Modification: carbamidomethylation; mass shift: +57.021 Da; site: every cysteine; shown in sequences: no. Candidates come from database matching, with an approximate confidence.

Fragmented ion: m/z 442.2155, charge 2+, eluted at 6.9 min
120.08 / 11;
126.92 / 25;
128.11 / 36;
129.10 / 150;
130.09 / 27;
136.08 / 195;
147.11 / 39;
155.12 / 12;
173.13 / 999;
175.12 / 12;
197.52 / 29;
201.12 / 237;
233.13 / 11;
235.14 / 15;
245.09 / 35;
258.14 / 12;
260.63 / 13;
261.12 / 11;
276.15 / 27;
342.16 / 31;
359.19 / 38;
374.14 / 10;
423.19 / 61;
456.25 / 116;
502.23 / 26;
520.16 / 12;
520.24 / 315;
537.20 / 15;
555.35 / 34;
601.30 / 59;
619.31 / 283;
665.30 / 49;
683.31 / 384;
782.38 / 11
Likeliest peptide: TVYPM(+15.99)EK
Confidence: 99%
Mods: oxidation on M5
Elemental formula: C39H62N8O13S
Error: +0.8 ppm
Intensity explained: 93%
Backbone bonds with an ion: 6 of 6
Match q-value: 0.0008
Marked peaks: 147.11 y1; 276.15 y2; 423.19 y3; 520.24 y4; 260.63 y4++; 683.31 y5; 342.16 y5++; 782.38 y6; 201.12 b2; 129.10 y1-H2O; 130.09 y1-NH3; 258.14 y2-H2O; 359.19 y3-CH4SO; 456.25 y4-CH4SO; 502.23 y4-H2O; 619.31 y5-CH4SO; 665.30 y5-H2O; 173.13 a2; 233.13 int(YP-CO); 245.09 int(PM(+15.99)); 261.12 int(YP); 374.14 int(PM(+15.99)E); 537.20 int(YPM(+15.99)E); 136.08 Imm-Y

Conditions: Digested with trypsin. MS/MS fragmentation: HCD.